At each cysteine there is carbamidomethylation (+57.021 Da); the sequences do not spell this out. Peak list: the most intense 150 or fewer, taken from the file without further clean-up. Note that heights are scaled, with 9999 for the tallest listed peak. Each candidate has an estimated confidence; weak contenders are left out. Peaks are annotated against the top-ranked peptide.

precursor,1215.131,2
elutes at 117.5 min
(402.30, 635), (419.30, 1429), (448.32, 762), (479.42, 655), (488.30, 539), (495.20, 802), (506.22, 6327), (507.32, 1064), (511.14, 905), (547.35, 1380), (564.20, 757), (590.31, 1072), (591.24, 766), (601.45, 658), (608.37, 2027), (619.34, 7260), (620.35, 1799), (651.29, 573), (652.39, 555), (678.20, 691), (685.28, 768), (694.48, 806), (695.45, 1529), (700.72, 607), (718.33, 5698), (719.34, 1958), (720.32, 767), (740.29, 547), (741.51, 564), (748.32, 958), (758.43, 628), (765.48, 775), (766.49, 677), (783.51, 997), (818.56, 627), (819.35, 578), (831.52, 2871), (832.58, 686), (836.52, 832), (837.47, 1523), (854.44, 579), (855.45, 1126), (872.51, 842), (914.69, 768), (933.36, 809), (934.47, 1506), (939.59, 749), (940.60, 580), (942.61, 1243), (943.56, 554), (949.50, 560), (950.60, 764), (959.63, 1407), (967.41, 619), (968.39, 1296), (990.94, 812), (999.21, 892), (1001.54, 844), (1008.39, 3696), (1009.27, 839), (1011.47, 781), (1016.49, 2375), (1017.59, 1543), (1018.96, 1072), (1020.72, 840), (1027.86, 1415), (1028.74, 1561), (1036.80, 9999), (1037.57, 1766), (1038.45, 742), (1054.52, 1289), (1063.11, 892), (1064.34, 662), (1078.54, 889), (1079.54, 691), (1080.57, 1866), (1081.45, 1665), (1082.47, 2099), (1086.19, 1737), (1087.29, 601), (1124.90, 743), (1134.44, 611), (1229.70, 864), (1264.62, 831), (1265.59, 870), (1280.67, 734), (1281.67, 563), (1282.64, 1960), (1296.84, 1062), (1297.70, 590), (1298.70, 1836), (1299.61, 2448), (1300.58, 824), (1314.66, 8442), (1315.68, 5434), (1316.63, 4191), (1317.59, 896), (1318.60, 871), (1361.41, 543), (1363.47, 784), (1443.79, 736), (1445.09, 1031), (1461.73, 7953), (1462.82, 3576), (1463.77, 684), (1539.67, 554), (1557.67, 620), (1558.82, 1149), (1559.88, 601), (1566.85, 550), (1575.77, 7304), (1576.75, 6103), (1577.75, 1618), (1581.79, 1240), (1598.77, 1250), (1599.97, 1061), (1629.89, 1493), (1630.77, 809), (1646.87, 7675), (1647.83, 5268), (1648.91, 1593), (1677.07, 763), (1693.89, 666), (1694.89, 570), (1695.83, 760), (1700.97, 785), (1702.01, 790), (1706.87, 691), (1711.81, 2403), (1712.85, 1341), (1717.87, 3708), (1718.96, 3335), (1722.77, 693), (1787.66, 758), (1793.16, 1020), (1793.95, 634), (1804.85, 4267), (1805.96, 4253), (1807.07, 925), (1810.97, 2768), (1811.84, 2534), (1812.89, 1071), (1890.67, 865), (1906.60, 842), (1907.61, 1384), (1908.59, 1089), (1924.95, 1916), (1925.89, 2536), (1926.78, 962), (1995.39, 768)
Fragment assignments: 419.30 y4 | 506.22 y5 | 619.34 y6 | 718.33 y7 | 831.52 y8 | 1016.49 y10 | 1314.66 y13 | 1461.73 y14 | 1575.77 y15 | 1646.87 y16 | 1717.87 y17 | 1804.85 y18 | 1008.39 y20^2 | 1036.80 y21^2 | 1086.19 y22^2 | 783.51 b9 | 854.44 b10 | 968.39 b11 | 1229.70 b13 | 1598.77 b17 | 1711.81 b18 | 1810.97 b19 | 488.30 y5-H2O | 1443.79 y14-H2O | 1557.67 y15-H2O | 495.20 b6-NH3 | 608.37 b7-NH3 | 765.48 b9-H2O | 837.47 b10-NH3 | 1299.61 b14-NH3 | 1581.79 b17-NH3 | 1693.89 b18-H2O | 959.63 y9 or y19^2 | 507.32 y5 M+1 | 620.35 y6 M+1 | 719.34 y7 M+1 | 832.58 y8 M+1 | 1017.59 y10 M+1 | 1300.58 b14-NH3 M+1 | 1315.68 y13 M+1 | 1462.82 y14 M+1 | 1576.75 y15 M+1 | 1599.97 b17 M+1 | 1647.83 y16 M+1 | 1712.85 b18 M+1 | 1718.96 y17 M+1 | 1805.96 y18 M+1 | 1811.84 b19 M+1
Best match: NSGVGPLSAANFNSPGQIVISGSQK
Assignment confidence: 99%
PTMs: none
Formula: C104H169N31O36
Explained intensity: 59%
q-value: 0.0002
Residues whose order the peaks leave open: N1-G3, P6-L7, S14-P15, G16-Q17, G22-K25

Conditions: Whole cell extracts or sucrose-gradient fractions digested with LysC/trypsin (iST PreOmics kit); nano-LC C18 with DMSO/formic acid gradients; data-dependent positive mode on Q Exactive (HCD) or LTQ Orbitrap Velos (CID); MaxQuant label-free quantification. Conditions of this sample: organism: Bdellovibrio bacteriovorus; material: cells; extract: sucrose gradient top fraction (soluble cytosolic proteins); method: LTQ Orbitrap Velos, CID, 120 min stepped gradient. Digestion protease: trypsin. Fragmentation used: CID. Low-resolution MS/MS; allow 0.5 m/z on fragment masses.